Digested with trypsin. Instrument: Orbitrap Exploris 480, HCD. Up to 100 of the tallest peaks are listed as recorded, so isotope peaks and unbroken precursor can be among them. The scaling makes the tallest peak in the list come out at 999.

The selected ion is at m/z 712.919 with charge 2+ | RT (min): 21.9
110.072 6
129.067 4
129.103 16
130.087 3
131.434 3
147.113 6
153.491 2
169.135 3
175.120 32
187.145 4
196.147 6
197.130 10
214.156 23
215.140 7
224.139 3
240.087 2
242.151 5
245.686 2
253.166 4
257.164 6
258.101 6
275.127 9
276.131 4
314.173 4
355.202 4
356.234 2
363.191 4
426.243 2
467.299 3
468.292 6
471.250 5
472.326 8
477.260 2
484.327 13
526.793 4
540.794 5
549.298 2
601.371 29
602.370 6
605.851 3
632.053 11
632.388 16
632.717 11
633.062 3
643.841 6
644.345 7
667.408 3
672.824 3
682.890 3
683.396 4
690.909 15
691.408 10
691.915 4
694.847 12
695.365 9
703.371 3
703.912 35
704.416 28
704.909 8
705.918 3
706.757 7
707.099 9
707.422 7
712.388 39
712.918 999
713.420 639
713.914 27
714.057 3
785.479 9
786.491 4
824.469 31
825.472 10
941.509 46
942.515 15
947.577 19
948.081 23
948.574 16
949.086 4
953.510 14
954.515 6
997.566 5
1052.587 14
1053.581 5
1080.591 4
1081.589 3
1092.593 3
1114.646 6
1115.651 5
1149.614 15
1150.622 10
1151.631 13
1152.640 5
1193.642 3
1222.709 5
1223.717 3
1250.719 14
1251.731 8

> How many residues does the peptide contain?
The peptide is 13 residues long.

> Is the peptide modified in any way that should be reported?
No, none to report.

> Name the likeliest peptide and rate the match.
LTLRPAGDEVVVR, 99%

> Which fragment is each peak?
175.120	y1+
472.326	y4+
601.371	y5+
941.509	y9+
605.851	y11++
215.140	b2+
484.327	b4+
824.469	b8+
953.510	b9+
477.260	b9++
1052.587	b10+
526.793	b10++
1250.719	b12+
257.164	y2-NH3+
356.234	y3-NH3+
1080.591	y10-NH3+
540.794	y10-NH3++
197.130	b2-H2O+
467.299	b4-NH3+
187.145	a2+
703.912	precursor-H2O++
712.918	precursor++
129.067	int(AG)
468.292	int(TLRP)
602.370	y5+ M+1
704.416	precursor-H2O++ M+1
713.420	precursor++ M+1
825.472	b8+ M+1
942.515	y9+ M+1
954.515	b9+ M+1
1053.581	b10+ M+1
1081.589	y10-NH3+ M+1
1251.731	b12+ M+1

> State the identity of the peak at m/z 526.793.
For m/z 526.793, the assignment is b10++: the first 10 residues (LTLRPAGDEV), charge 2+.

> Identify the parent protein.
histidine kinase (C3Y92_13090, A0A4P6I2P5, Solidesulfovibrio carbinolicus), residues 402 to 414.

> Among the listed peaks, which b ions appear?
b2, b4, b8, b9, b10 and b12.